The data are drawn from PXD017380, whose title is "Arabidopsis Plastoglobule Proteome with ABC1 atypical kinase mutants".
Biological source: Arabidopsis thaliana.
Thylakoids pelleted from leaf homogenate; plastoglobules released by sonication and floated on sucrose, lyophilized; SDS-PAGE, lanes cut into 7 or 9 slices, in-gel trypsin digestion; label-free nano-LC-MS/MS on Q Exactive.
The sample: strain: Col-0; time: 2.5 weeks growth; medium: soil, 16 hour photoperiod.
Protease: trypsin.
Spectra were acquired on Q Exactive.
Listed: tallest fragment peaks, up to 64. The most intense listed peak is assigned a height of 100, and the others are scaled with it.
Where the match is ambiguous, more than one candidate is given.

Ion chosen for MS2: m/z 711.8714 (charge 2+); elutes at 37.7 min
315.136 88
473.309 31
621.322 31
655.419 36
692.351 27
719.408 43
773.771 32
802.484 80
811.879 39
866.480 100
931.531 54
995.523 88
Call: AENLEFM(+15.99)VNLVK, 0.90
Mods: oxidation on M7
Monoisotopic mass: 1421.7225 Da
Share of listed intensity explained: 67%
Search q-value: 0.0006
Observed mass: 1421.728 Da
Stretches of unproven order: A1-L4, M7-V8, N9-K12
What each peak is: {"y4": 473.309, "y6-CH4SO": 655.419, "y6": 719.408, "y7-CH4SO": 802.484, "y7": 866.480, "y8-CH4SO": 931.531, "y8": 995.523}